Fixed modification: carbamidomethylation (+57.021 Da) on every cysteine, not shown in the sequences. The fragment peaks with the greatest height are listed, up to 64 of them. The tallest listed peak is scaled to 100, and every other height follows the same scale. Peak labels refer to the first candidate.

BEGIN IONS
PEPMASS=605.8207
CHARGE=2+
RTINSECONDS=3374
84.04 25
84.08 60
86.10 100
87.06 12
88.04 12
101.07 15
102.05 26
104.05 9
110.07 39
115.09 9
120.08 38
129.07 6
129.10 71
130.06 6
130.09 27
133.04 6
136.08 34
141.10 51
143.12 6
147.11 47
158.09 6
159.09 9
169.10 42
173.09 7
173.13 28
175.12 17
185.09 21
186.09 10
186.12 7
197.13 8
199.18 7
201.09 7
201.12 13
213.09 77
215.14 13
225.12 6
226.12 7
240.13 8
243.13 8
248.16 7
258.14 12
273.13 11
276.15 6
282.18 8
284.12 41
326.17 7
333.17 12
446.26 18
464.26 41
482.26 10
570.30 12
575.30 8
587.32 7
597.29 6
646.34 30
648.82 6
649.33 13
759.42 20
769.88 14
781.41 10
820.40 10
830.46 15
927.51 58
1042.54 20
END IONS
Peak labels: 84.04: imm. E-H2O; 84.08: imm. K-NH3; 86.10: imm. L/I; 88.04: imm. D; 102.05: imm. E; 129.10: y1-H2O; 130.09: y1-NH3; 141.10: a2; 147.11: y1; 169.10: b2; 173.09: int(AE-CO); 185.09: int(PD-CO); 201.09: int(AE); 213.09: int(PD); 215.14: int(EI-CO); 225.12: int(EI-H2O); 243.13: int(EI); 258.14: y2-H2O; 276.15: y2; 282.18: int(PAI); 284.12: b3; 333.17: y3; 446.26: y4; 464.26: y9++; 482.26: int(PAIAE); 570.30: y11++; 575.30: y5; 646.34: y6; 759.42: y7; 830.46: y8; 927.51: y9; 1042.54: y10
Rank 1: APDPAIAEIGEK
Chance of being right: 99%
Elemental formula: C53H87N13O19 | Calculated monoisotopic mass: 1209.6241 Da | Mass error: +2.3 ppm | Backbone bonds with an ion: 11 of 11 | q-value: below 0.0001 | Protein: NUBP iron-sulfur cluster assembly factor 1, cytosolic (NUBP1, A0A671XUI6) | Location: 72-83 | Species: Sparus aurata | Measured neutral mass: 1209.627 Da

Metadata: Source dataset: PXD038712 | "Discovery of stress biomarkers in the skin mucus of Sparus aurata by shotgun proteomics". Sample species: Sparus aurata. The sample: material: skin mucus; treatment: hypoxia. Cleaved with trypsin. Spectra from Q Exactive.